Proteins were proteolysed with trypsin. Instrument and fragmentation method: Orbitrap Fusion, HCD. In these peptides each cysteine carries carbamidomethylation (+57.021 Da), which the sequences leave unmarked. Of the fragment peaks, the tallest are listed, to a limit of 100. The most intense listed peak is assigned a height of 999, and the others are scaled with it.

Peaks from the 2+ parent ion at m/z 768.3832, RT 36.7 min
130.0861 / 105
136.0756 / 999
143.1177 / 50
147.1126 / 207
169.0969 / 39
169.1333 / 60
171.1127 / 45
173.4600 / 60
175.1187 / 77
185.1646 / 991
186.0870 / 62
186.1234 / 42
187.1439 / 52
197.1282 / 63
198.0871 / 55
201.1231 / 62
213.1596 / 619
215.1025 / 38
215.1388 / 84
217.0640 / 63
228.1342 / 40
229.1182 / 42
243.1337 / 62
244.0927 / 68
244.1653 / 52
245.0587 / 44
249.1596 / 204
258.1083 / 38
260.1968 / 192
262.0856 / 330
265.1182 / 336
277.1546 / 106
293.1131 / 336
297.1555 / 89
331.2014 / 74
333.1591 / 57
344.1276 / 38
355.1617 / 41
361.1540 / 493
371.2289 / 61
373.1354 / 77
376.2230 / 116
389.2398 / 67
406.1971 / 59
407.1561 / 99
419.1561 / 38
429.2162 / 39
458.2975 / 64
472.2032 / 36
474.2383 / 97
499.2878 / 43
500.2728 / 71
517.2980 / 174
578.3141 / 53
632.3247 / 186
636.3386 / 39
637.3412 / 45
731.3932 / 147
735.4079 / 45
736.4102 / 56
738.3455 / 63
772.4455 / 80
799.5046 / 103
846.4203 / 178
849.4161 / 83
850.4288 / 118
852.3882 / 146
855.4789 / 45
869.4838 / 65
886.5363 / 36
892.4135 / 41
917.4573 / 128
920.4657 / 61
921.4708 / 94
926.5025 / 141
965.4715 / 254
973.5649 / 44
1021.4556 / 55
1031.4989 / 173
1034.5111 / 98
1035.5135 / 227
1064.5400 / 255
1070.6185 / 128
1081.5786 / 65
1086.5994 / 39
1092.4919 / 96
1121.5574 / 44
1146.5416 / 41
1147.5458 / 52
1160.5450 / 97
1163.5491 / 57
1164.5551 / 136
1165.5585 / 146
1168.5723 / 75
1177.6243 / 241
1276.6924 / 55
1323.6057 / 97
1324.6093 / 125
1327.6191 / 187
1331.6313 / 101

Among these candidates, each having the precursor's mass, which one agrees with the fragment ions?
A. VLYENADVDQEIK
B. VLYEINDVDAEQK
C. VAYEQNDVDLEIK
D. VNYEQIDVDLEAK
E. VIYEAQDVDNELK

VLYENADVDQEIK, choice A. A count of matched b and y ions gives 13 for A, 6 for B, 5 for C, 1 for D and 9 for E.

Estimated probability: 99%
Assigned peaks:
130.0861	y1-NH3
136.0756	immonium Y
147.1126	y1
185.1646	a2
213.1596	b2
260.1968	y2
371.2289	y3-H2O
373.1354	internal-DQE
376.2230	b3
389.2398	y3
406.1971	internal-LYE
407.1561	internal-YEN
472.2032	internal-VDQE
499.2878	y4-H2O
500.2728	y4-NH3
517.2980	y4
632.3247	y5
731.3932	y6
846.4203	y7
917.4573	y8
1031.4989	y9
1160.5450	y10
1323.6057	y11
1324.6093	y11 isotope